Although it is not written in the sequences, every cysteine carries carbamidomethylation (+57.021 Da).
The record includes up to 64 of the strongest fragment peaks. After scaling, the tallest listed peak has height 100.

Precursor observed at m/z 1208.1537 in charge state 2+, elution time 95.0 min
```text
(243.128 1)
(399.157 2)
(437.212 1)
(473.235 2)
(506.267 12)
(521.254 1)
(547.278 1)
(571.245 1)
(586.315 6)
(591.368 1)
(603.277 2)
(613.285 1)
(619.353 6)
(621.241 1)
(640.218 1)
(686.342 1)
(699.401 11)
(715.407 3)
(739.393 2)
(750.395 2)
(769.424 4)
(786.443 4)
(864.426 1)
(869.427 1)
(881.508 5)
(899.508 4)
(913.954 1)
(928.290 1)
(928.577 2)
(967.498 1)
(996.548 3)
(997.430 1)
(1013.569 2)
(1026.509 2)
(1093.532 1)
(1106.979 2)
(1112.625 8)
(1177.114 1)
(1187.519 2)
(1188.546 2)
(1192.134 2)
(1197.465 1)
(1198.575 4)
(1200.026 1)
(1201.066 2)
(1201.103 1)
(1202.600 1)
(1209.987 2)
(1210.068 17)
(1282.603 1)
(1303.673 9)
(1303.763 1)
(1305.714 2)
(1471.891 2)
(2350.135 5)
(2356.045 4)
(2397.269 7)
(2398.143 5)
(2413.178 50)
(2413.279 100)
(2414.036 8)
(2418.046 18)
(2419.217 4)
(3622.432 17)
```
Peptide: STGQVLISLNVPITKNMLPSFR
Posterior probability: 0.90
Also possible: none
Molecular formula: C108H183N29O31S; Theoretical neutral mass: 2414.3356 Da; Backbone bonds with an ion: 11 of 21; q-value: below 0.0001; From protein: Complement C3-like (LOC116062589, A0A8D0ABE1); Position in protein: 505-526; Measured neutral mass: 2414.293 Da; Order not fixed by the main ion series: S1-V5, P12-K15, P19-R22
Fragment assignments:
506.267	y4+
699.401	b7+
1112.625	b11+
619.353	y5+
586.315	b6+
881.508	b9-H2O+
786.443	b8+
899.508	b9+
996.548	b10-NH3+
473.235	b5+
1305.714	b13-NH3+
1013.569	b10+
750.395	y6+
864.426	y7+

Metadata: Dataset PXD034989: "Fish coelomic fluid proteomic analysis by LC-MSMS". Peptides were produced with trypsin as the protease. Spectrometer: timsTOF Pro.